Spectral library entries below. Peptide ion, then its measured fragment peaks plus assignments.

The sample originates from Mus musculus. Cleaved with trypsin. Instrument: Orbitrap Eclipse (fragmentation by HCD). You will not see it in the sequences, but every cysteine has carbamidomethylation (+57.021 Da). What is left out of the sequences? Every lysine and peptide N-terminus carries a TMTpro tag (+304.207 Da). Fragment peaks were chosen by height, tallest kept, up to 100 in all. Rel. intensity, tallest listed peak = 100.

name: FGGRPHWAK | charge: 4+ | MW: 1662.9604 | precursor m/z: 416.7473
n           Product m/z rel. int.   ion
1           110.071     19          Imm-H
2           115.052     2
3           115.087     3
4           120.069     3
5           120.081     15          Imm-F
6           158.096     2
7           159.092     100         Imm-W
8           170.060     12
9           175.119     10
10          181.601     3
11          183.149     21
12          207.124     8           internal PH-CO
13          211.144     15
14          213.102     2
15          222.157     2
16          230.170     9
17          233.180     5
18          235.119     5           internal PH
19          239.138     2
20          260.114     2
21          271.151     3           internal GGR
22          304.211     3
23          305.215     26          tag ion
24          310.186     9
25          323.225     6
26          346.209     3           y3-NH3(2+)
27          346.974     3
28          347.720     2
29          348.257     4
30          359.743     2
31          360.244     10
32          361.717     11          b4(2+)
33          381.544     3           b7(3+)
34          385.659     2
35          388.288     5
36          389.156     2
37          389.300     3
38          408.742     4
39          409.751     2
40          410.244     5           b5(2+)
41          424.288     2           a1
42          434.257     6
43          436.255     4
44          442.273     7
45          451.320     43          y1
46          452.283     6           b1
47          456.262     3
48          464.775     46
49          477.268     6
50          478.773     45          b6(2+)
51          489.336     3
52          493.276     7
53          507.284     2
54          508.341     14
55          509.304     2           b2
56          521.309     2
57          522.357     33          y2
58          528.805     4
59          544.825     3
60          545.324     3
61          546.330     3
62          547.334     4
63          557.815     3
64          562.316     6
65          563.293     5           b7-NH3(2+)
66          566.326     2           b3
67          571.813     2           b7(2+)
68          583.352     3
69          606.325     2
70          606.849     4           y8(2+)
71          608.303     2
72          616.338     2
73          621.425     2
74          622.428     5
75          633.352     4
76          671.429     2
77          677.446     2
78          679.449     2
79          680.385     3
80          680.885     4
81          705.400     6           b4-NH3
82          708.436     2           y3
83          719.396     2
84          767.407     5
85          768.406     8
86          771.418     5
87          772.420     6
88          773.425     8
89          795.403     3
90          796.402     5
91          799.412     4
92          800.416     6
93          819.480     3           b5
94          926.503     3
95          928.501     3
96          934.525     3
97          936.531     5
98          938.543     6
99          940.540     2
100         1204.638    2
Confidence: 0.99

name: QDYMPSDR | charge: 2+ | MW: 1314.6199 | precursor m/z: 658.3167
n           Product m/z rel. int.   ion
1           112.087     4           Imm-R-NH3
2           112.103     1
3           114.008     1
4           114.144     1
5           115.086     3
6           116.070     3
7           119.039     1
8           120.081     3
9           121.897     1
10          136.076     8           Imm-Y
11          145.874     2
12          147.668     2
13          152.071     2
14          154.719     2
15          156.893     2
16          157.097     2           internal PS-CO
17          158.092     6           y1-NH3
18          161.549     2
19          173.149     3
20          174.073     2
21          175.110     2
22          175.119     89          y1
23          175.127     2
24          176.891     2
25          181.594     12
26          181.601     19
27          182.833     2
28          185.092     5           internal PS
29          192.486     2
30          195.668     2
31          198.898     2
32          198.924     2
33          209.372     2
34          218.307     2
35          230.114     2
36          230.170     10
37          232.176     3
38          233.180     6
39          236.319     2
40          273.119     5           y2-NH3
41          279.097     2           internal DY
42          290.146     5           y2
43          300.119     9           internal PSD
44          304.161     5
45          304.210     2
46          305.214     6           tag ion
47          317.145     6
48          321.209     4
49          342.141     2
50          360.152     5           y3-NH3
51          405.277     3           a1
52          407.154     2
53          414.198     10
54          416.163     2
55          432.208     3
56          433.273     7           b1
57          439.193     4
58          451.321     3
59          457.204     34          y4-NH3
60          457.225     3
61          474.230     31          y4
62          545.240     3
63          548.299     42          b2
64          566.303     5
65          588.244     6           y5-NH3
66          605.270     11          y5
67          611.286     3
68          626.301     3
69          649.313     3           precursor-H2O(2+)
70          683.367     9           a3
71          685.279     3
72          688.284     3
73          711.362     29          b3
74          750.322     6           y6-H2O
75          768.333     100         y6
76          814.407     9           a4
77          842.402     26          b4
78          866.328     3           y7-NH3
79          883.359     9           y7
80          909.035     3
81          981.358     2
82          986.396     3
83          1002.502    3
84          1068.442    6
85          1086.462    7
86          1094.093    2
87          1137.468    9
88          1140.475    7
89          1141.508    6           b7
90          1142.484    12
91          1143.485    16
92          1154.489    25
93          1155.491    35
94          1158.500    23
95          1159.507    35
96          1160.509    58
97          1185.502    3
Confidence: 0.99

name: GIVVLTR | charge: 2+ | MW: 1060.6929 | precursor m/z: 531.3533
n           Product m/z rel. int.   ion
1           110.071     21
2           112.087     11          Imm-R-NH3
3           115.086     3
4           116.070     4
5           120.081     12
6           136.075     19
7           158.092     14          y1-NH3
8           159.091     7
9           175.119     49          y1
10          181.594     7
11          181.601     16
12          185.092     3
13          185.165     3
14          215.139     3
15          230.170     18
16          232.177     3
17          233.128     3
18          233.180     5
19          259.140     12          y2-NH3
20          276.167     5           y2
21          284.139     4
22          288.202     3
23          301.166     7
24          303.178     3
25          304.230     3
26          305.215     27          tag ion
27          322.241     3
28          323.225     23
29          326.193     4
30          342.180     14
31          362.236     11          b1
32          372.224     6           y3-NH3
33          376.288     8
34          388.287     3
35          389.251     6           y3
36          390.304     15
37          391.263     4
38          404.283     16
39          418.299     43
40          419.257     71
41          420.241     4
42          434.258     3
43          442.273     5
44          447.325     5           a2
45          451.320     22
46          452.225     3
47          457.252     5
48          475.320     22          b2
49          488.320     4           y4
50          500.826     4
51          503.387     6
52          508.341     3
53          514.823     4
54          517.367     11
55          522.349     3           precursor-H2O(2+)
56          534.284     5
57          534.320     4
58          546.394     3           a3
59          547.217     3
60          548.374     3
61          550.389     3
62          562.344     3
63          574.389     40          b3
64          587.388     7           y5
65          588.404     19
66          591.307     6
67          599.293     3
68          660.445     3
69          673.458     42          b4
70          679.373     3
71          685.858     4
72          686.357     5
73          749.435     4
74          757.494     4
75          764.401     3
76          774.488     4
77          786.542     12          b5
78          830.532     3
79          832.537     14
80          840.501     3
81          844.524     3
82          859.549     3
83          883.538     5
84          884.538     8
85          886.552     3
86          887.550     6
87          888.554     7
88          889.560     12
89          900.561     32
90          901.564     73
91          904.574     61
92          905.578     66
93          906.582     100
94          929.561     3
95          930.563     5
96          933.573     5
97          934.579     7
98          1039.669    4
99          1048.484    3
100         1049.485    5
Confidence: 0.95

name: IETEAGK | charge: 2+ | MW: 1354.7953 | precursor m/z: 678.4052
n           Product m/z rel. int.   ion
1           110.071     10
2           112.087     4
3           116.070     6
4           173.149     8
5           175.119     21
6           179.170     12
7           181.593     8
8           181.600     40
9           186.153     4
10          213.087     4
11          213.123     37
12          222.157     4
13          230.114     6
14          230.170     71
15          232.177     22
16          233.180     35
17          237.090     32
18          243.134     4
19          248.194     6
20          251.204     6
21          304.230     8
22          305.214     100         tag ion
23          310.140     4
24          323.226     4
25          333.189     5
26          348.257     6
27          387.187     6
28          388.288     28
29          390.303     45          a1
30          404.282     5
31          405.278     6
32          406.262     7
33          418.298     85          b1
34          419.226     4
35          420.241     4
36          433.272     17
37          434.256     18
38          451.319     94          y1
39          508.342     7           y2
40          519.346     12          a2
41          546.359     7
42          547.340     71          b2
43          562.315     13
44          562.351     7           y3-NH3
45          563.301     4
46          565.299     6
47          580.306     6
48          580.362     39
49          583.332     4
50          604.363     6
51          614.196     5
52          620.392     5           a3
53          630.378     6           b3-H2O
54          635.329     4
55          646.367     4
56          648.388     36          b3
57          650.384     5
58          661.389     7
59          665.415     11
60          676.382     5
61          691.396     11          y4-NH3
62          708.420     20          y4
63          709.412     4
64          748.451     12
65          758.434     10
66          776.446     41
67          777.437     6           b4
68          778.372     5
69          809.467     41          y5
70          810.453     5
71          877.495     13          a6
72          889.465     4
73          905.489     42          b6
74          919.213     4
75          920.503     9           y6-H2O
76          922.513     4
77          923.500     16
78          938.510     32          y6
79          962.489     5
80          1033.584    4
81          1035.526    9
82          1047.570    4
83          1051.592    21
84          1123.621    4
85          1126.637    16
86          1131.583    5
87          1135.368    4
88          1165.638    5
89          1168.666    5
90          1176.653    5
91          1177.640    11
92          1180.654    8
93          1181.656    8
94          1183.665    14
95          1194.664    50
96          1195.663    84
97          1197.672    21
98          1198.674    46
99          1199.677    67
100         1200.680    79
Confidence: 0.95